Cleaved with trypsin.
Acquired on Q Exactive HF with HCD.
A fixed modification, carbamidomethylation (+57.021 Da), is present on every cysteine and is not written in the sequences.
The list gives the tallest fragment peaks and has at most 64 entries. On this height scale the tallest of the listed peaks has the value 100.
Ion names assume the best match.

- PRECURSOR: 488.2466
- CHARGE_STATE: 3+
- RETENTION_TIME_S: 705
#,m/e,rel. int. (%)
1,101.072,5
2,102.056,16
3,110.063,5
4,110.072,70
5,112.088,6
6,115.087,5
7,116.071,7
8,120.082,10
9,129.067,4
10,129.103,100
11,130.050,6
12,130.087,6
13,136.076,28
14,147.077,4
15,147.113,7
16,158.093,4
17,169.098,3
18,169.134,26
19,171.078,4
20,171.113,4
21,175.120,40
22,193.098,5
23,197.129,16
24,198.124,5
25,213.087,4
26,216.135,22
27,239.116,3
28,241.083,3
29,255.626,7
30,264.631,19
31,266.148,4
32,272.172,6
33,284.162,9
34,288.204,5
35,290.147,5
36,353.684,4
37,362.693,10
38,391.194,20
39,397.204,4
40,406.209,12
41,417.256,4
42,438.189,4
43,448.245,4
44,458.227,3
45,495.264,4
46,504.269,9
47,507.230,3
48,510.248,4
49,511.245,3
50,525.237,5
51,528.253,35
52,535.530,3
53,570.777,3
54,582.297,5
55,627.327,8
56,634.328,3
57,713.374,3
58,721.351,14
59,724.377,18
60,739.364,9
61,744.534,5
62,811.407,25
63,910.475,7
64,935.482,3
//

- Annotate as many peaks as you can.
  175.120: y1+
290.147: y2+
391.194: y3+
528.253: y4+
264.631: y4++
627.327: y5+
724.377: y6+
362.693: y6++
811.407: y7+
406.209: y7++
910.475: y8+
504.269: y9++
241.083: b2+
739.364: b7+
935.482: b9+
158.093: y1-NH3+
510.248: y4-H2O+
255.626: y4-H2O++
353.684: y6-H2O++
397.204: y7-H2O++
495.264: y9-H2O++
634.328: b6-H2O+
721.351: b7-H2O+
213.087: a2+
169.134: internal PV-CO
197.129: internal PV
198.124: internal SK-H2O
216.135: internal SK
239.116: internal HT
266.148: internal PVS-H2O
284.162: internal PVS
101.072: immonium Q
102.056: immonium E
110.072: immonium H
112.088: immonium R-NH3

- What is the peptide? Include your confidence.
  [Gln->pyro-Glu]-QESKPVSPVHTDR
Reliability: 0.99
Also possible: n/a

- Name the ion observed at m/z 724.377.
  The peak at m/z 724.377 belongs to y6+, i.e. the last 6 residues (PVHTDR), charge 1+.

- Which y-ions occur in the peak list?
  y1, y2, y3, y4, y5, y6, y7, y8 and y9.

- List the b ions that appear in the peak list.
  b2, b7 and b9.

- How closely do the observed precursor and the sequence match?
  The calculated m/z comes out at 488.2477, for an error of -2.2 ppm.